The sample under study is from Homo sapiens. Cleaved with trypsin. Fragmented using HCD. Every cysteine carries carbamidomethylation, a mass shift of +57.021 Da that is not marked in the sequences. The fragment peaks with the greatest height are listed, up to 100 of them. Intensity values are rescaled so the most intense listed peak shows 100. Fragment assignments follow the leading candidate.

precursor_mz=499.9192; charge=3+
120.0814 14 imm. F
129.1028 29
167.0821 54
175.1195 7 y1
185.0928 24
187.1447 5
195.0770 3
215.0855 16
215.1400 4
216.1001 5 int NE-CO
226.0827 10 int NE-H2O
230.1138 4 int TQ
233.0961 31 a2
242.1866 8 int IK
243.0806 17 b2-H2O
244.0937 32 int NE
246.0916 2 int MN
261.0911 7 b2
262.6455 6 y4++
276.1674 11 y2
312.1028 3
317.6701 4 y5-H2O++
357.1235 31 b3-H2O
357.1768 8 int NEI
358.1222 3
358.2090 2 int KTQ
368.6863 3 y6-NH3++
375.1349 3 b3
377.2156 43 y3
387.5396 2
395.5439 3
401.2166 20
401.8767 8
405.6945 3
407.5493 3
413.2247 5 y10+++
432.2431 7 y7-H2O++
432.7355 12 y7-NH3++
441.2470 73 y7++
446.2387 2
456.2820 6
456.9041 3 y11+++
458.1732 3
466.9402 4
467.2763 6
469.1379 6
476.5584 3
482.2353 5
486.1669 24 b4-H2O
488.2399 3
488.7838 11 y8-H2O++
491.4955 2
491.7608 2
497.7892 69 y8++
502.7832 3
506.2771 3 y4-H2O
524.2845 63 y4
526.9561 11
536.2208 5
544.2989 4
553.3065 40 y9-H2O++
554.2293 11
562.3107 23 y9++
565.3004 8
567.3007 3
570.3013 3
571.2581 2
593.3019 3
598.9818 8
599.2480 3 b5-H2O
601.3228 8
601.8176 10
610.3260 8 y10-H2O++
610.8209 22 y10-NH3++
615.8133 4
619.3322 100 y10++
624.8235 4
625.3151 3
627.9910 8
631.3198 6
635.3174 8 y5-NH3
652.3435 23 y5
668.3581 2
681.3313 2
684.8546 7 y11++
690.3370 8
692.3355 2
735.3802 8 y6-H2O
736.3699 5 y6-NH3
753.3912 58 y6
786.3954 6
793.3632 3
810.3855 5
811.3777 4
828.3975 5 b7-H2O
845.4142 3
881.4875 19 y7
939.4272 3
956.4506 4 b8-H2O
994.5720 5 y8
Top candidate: EMNEIKTQFTTR
Probability correct: 99%
Modified residues: none
Theoretical neutral mass: 1496.7293 Da
Intensity explained: 70%
Bonds covered: 11 of 11
Species: Homo sapiens
Precursor neutral mass: 1496.736 Da
Stretches of unproven order: none